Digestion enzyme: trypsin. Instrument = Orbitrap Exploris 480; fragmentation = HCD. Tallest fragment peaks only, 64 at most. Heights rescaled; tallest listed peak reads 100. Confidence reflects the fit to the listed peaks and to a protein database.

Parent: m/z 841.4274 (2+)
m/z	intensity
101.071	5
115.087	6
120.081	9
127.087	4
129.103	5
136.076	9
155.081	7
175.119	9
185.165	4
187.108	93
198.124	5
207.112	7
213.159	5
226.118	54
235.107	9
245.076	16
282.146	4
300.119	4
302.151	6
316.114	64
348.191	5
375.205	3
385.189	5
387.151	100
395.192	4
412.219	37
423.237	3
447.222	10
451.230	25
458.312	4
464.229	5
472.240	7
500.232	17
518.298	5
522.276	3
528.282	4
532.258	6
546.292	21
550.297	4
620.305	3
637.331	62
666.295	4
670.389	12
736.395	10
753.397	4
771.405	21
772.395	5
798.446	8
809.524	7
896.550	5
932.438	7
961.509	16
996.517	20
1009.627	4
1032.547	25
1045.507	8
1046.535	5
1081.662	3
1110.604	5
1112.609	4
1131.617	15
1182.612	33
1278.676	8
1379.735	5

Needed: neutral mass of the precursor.
Result 1680.840 Da; calc: (m/z − 1.00728) × 2.

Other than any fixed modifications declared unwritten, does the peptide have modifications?
The answer is no.

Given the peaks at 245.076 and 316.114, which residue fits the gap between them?
The spacing of 71.038 matches alanine (A), whose residue mass is 71.037.

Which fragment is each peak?
187.108 y2 +PA; 412.219 y4 +PQ; 637.331 y6 +PQ; 736.395 y7 +V; 1182.612 y11; 245.076 b2 +DE; 316.114 b3 +A; 387.151 b4 +A; 500.232 b5 +I; 395.192 y4-17; 620.305 y6-17; 1278.676 y12-17; 472.240 a5; 198.124 PQ-28 internal; 226.118 PQ internal; 348.191 TFV internal; 447.222 PTTF internal; 451.230 PQPQ internal; 546.292 PTTFV internal; 101.071 imm. Q; 120.081 imm. F

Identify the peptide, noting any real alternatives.
DEAAIPTTFVPQPQPA
P(correct): 99%